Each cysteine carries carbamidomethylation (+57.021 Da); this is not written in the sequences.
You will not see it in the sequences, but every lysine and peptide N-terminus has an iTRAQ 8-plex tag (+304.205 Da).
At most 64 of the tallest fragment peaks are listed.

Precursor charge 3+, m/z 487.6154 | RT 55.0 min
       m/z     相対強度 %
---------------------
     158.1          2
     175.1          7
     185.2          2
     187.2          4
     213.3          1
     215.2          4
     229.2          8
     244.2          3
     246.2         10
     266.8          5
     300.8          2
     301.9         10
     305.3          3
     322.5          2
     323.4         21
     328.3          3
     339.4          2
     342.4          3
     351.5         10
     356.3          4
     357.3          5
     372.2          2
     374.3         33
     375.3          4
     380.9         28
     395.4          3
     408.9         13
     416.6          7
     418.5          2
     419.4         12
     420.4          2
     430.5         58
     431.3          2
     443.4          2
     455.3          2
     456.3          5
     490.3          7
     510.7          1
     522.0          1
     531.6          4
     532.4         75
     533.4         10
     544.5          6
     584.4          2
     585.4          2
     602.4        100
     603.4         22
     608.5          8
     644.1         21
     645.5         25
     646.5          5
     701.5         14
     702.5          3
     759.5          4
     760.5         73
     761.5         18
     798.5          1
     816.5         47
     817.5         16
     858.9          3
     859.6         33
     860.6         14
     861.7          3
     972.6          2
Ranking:
* NLLDVIDQAR, secure, 99%
Formula: C56[13C]7H109N18[15N]O20; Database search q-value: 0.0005; Precursor neutral mass: 1459.824 Da; Residues whose order the peaks leave open: none
Fragment annotation: y1 = 175.1, y2 = 246.2, y3 = 374.3, y5 = 602.4, y5++ = 301.9, y6 = 701.5, y6++ = 351.5, y7 = 816.5, y7++ = 408.9, b1 = 419.4, b2 = 532.4, b3 = 645.5, b3++ = 323.4, b4 = 760.5, b4++ = 380.9, b5 = 859.6, b5++ = 430.5, b6 = 972.6, b7++ = 544.5, b8++ = 608.5, b9++ = 644.1, y2-NH3 = 229.2, y3-H2O = 356.3, y3-NH3 = 357.3, y6-H2O++ = 342.4, y8-H2O++ = 456.3, y3 isotope = 375.3, b1 isotope = 420.4, b2 isotope = 533.4, y5 isotope = 603.4, b3 isotope = 646.5, y6 isotope = 702.5, b4 isotope = 761.5, y7 isotope = 817.5, b5 isotope = 860.6

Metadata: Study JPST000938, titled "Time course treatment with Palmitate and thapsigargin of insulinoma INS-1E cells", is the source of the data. The origin of the sample is Rattus rattus. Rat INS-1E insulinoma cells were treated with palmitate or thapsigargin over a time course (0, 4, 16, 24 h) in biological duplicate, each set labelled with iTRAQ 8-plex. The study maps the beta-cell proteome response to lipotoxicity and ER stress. Sample conditions: material: INS-1E insulinoma cells; strain: INS-1E. Digestion of the proteins employed trypsin. Note that the data were acquired on LTQ Orbitrap Velos with CID fragmentation. Fragments were measured at unit resolution, so match them within 0.5 m/z.